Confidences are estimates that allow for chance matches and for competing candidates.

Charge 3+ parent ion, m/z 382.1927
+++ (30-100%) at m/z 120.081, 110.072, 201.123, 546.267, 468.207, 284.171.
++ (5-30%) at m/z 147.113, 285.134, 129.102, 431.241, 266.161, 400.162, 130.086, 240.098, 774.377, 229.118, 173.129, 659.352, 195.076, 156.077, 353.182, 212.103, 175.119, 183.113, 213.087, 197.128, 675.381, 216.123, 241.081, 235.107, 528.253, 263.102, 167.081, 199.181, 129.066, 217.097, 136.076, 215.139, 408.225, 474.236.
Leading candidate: QELDIDFHK (high)
Modifications: none; Elemental formula: C51H77N13O17; Bond coverage: 6 of 8; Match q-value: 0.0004; Neutral mass: 1143.556 Da
Ions assigned:
110.07,imm(H)
120.08,imm(F)
129.10,y_1-H2O
130.09,y_1-NH3
147.11,y_1
201.12,int LD-CO
216.12,y_3++
229.12,int LD
235.11,int DF-CO
240.10,b_2-H2O
241.08,b_2-NH3
263.10,int DF
266.16,y_2-H2O
284.17,y_2
285.13,int FH
353.18,b_3-H2O
400.16,int DFH
431.24,y_3
468.21,b_4-H2O
528.25,y_4-H2O
546.27,y_4
659.35,y_5
774.38,y_6

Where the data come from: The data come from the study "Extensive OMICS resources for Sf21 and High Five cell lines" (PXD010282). Species in the dataset: Spodoptera frugiperda and Trichoplusia ni. Sample details: strain: Sf21; material: cells; extract: tryptic peptides, high pH reversed-phase prefractionated; method: MaxQuant Andromeda peak list, HCD FTMS. For digestion, trypsin was used. Peaks come from MaxQuant's processed lists, in which most multiply charged fragments are given as 1+.